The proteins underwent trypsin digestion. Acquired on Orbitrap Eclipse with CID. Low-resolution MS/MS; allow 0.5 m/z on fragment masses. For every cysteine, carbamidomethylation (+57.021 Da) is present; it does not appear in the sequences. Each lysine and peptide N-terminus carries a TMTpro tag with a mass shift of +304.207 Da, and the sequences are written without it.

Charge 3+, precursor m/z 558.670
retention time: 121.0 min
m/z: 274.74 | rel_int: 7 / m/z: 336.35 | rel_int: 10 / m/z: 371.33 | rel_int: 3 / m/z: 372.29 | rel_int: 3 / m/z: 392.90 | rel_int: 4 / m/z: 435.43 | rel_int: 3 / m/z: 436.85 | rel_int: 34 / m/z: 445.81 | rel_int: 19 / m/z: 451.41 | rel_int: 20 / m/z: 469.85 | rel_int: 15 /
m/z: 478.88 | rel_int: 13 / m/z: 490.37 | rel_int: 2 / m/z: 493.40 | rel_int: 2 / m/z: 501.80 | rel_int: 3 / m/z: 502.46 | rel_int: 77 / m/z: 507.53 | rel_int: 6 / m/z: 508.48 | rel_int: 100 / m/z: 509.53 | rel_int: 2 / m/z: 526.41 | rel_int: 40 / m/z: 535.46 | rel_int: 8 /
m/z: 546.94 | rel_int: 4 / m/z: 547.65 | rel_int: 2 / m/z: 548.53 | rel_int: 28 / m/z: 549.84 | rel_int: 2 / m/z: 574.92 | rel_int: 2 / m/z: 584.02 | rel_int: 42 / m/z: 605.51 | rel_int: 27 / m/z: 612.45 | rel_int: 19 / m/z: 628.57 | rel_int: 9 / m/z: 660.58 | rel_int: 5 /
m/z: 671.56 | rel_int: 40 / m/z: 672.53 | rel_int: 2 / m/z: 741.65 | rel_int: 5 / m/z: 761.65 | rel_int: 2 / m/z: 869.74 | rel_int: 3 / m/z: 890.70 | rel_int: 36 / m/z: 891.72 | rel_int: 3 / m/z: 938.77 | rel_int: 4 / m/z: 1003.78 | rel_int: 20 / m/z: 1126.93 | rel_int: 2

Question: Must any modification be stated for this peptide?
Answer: Nope.

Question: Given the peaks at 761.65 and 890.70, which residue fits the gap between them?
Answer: Subtraction gives 129.05, which matches the residue mass of glutamate (E) (129.04).

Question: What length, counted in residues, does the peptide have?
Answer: It contains 9 residues.

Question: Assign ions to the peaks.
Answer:
336.35 y3²⁺
372.29 b4-H2O²⁺
392.90 y4²⁺
436.85 b5-H2O²⁺
445.81 b5²⁺
451.41 y1
493.40 b6-H2O²⁺
502.46 b6²⁺
508.48 y2
509.53 y2 iso1
574.92 b7-H2O²⁺
584.02 b7²⁺
612.45 b8²⁺
660.58 b3
671.56 y3
672.53 y3 iso1
761.65 b4
890.70 b5
891.72 b5 iso1
1003.78 b6

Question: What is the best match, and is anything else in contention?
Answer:
#1 ELLTELYGK, 0.99

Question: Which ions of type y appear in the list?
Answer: y1, y2, y3 and y4.

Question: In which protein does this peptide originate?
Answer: Phosphorylase b kinase regulatory subunit alpha, skeletal muscle isoform (PHKA1, P46020), residues 808 to 816.

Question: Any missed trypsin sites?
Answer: No missed cleavages.

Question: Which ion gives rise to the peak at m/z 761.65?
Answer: m/z: 761.65 | Ion: b4 | Description: the first 4 residues (ELLT), charge 1+